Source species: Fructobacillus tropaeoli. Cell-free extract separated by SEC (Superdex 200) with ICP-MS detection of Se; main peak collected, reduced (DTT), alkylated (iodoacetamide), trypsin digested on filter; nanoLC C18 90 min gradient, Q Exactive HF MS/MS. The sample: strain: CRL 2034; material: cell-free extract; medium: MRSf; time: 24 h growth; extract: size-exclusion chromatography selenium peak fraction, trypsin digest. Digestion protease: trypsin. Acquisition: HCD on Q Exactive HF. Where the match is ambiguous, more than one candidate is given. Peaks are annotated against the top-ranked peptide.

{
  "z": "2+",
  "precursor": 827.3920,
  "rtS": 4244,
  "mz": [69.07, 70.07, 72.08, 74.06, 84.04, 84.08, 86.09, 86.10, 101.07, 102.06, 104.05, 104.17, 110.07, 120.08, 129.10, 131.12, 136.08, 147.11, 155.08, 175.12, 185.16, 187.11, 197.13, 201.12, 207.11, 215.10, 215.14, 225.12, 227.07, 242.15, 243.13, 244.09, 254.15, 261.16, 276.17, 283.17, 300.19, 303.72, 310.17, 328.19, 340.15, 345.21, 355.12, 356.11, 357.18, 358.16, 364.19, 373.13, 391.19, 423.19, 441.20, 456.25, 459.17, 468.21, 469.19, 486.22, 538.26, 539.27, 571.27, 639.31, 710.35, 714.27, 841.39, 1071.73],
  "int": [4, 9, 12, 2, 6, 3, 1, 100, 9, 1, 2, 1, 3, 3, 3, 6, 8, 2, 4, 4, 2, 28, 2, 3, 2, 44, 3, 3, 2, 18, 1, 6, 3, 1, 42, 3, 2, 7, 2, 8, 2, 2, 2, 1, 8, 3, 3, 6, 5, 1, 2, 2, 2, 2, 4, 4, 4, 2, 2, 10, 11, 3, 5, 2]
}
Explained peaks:
175.12: y1
276.17: y2
391.19: y3
538.26: y4
639.31: y5
710.35: y6
841.39: y7
215.10: b2
328.19: b3
456.25: b4
571.27: b5
310.17: b3-H2O
187.11: a2
300.19: a3
215.14: internal-EL-CO
225.12: internal-EL-H2O
242.15: internal-IQ
243.13: internal-EL
244.09: internal-QD
340.15: internal-DEL-H2O
355.12: internal-QDE-H2O
357.18: internal-IQD
358.16: internal-DEL
373.13: internal-QDE
486.22: internal-IQDE
72.08: imm V
74.06: imm T
84.04: imm E-H2O
86.10: imm L/I
101.07: imm Q
102.06: imm E
104.05: imm M
120.08: imm F
Rank 1: DVIQDELMATFDTR, near certain, 99%
Precursor error: -1.3 ppm; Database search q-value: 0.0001; Protein: DNA-directed RNA polymerase subunit beta' (rpoC, A0A3F3H2A3); Location: 711-724; Order not fixed by the main ion series: D1-V2, E6-L7